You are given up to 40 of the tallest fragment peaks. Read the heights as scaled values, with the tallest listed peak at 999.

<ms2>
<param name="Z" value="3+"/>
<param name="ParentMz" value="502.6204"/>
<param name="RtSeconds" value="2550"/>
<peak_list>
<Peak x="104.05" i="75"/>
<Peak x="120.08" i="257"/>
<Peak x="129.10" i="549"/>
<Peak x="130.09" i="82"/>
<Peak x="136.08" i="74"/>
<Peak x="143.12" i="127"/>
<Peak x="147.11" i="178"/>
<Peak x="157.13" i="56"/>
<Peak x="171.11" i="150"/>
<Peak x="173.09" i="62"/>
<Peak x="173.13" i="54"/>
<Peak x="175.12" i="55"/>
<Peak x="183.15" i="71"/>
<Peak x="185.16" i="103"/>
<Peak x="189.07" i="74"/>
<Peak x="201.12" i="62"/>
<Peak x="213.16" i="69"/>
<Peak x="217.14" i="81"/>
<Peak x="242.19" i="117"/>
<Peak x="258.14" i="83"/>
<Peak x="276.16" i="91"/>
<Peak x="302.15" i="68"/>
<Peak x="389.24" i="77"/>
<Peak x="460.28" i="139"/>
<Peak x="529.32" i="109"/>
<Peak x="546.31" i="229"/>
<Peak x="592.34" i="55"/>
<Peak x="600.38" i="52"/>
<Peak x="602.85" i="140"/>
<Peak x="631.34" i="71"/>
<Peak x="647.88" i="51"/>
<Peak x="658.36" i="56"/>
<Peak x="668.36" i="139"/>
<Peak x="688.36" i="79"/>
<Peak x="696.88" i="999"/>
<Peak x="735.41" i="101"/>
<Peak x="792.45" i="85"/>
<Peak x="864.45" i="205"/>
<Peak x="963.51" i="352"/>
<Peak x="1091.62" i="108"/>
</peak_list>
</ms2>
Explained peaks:
104.05	Imm-M
120.08	Imm-F
129.10	y_1-H2O+
130.09	y_1-NH3+
143.12	a_2+
147.11	y_1+
171.11	b_2+
189.07	GM internal
242.19	LK internal
258.14	y_2-H2O+
276.16	y_2+
302.15	b_3+
389.24	y_3+
460.28	y_4+
546.31	y_9++
602.85	y_10++
668.36	y_11++
688.36	y_12-NH3++
696.88	y_12++
735.41	y_6+
864.45	y_7+
963.51	y_8+
1091.62	y_9+
Putative peptide: IGMLKVEFQALEK
Chance of being right: 99%
Runners-up: none close
Elemental formula: C69H116N16O19S | Theoretical neutral mass: 1504.8323 Da | Precursor mass error: +4.7 ppm | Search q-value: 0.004 | Peptide ends: one end was not made by the enzyme | Residues whose order the peaks leave open: F8-Q9

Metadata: The sample: run type: standard; material: synthetic tryptic peptide pool. Spectra were acquired by HCD fragmentation; the instrument was Orbitrap Fusion ETD. The peptides are synthetic standards.